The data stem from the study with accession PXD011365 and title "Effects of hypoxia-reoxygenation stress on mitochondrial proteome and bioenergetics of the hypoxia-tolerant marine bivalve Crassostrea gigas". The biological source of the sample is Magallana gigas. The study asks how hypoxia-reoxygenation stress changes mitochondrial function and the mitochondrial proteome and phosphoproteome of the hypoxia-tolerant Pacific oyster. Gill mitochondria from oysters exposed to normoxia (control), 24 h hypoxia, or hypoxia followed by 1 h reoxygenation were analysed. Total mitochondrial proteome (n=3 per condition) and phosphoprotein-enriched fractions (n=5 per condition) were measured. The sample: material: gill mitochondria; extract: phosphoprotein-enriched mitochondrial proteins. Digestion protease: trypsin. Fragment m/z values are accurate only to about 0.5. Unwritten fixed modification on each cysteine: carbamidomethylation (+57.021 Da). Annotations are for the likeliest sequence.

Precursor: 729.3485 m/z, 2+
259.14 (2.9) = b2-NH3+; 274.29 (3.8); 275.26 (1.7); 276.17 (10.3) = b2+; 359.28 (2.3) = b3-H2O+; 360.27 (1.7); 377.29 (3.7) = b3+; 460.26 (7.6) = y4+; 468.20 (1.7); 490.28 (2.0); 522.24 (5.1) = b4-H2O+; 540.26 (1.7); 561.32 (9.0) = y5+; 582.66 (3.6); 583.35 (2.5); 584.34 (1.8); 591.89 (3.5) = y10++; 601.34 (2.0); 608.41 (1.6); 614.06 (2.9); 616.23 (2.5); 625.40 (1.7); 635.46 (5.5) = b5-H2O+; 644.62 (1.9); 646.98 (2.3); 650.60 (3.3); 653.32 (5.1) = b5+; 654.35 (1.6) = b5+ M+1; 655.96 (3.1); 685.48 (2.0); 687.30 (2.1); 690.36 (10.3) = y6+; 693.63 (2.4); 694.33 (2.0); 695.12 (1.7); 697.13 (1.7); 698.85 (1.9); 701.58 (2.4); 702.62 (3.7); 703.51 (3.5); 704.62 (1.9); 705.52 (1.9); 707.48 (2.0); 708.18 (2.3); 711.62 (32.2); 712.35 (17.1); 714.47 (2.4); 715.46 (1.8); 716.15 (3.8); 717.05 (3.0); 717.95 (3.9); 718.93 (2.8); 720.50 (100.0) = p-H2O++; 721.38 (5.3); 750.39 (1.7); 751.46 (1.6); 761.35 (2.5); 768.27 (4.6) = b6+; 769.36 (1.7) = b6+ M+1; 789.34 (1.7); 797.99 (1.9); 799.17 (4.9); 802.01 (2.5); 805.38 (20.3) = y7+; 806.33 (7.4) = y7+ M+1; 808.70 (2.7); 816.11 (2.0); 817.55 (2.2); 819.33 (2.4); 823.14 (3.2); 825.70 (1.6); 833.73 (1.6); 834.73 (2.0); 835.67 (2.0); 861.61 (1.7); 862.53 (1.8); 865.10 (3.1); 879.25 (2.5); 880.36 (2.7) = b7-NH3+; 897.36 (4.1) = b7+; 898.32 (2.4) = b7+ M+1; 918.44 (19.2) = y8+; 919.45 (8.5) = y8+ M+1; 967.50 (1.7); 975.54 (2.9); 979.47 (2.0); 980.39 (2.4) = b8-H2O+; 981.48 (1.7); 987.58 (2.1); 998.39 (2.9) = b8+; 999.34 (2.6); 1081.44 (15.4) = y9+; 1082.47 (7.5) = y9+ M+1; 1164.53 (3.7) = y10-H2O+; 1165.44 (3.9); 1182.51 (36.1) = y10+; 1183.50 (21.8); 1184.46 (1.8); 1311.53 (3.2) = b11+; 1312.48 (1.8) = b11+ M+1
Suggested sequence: FQTYLDETGQQK (prob. 0.99)
Modifications: none
Share of listed intensity explained: 57%
Backbone bonds with an ion: 8 of 11
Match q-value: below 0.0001
Observed mass: 1456.682 Da
Order not fixed by the main ion series: F1-Q2, G9-Q11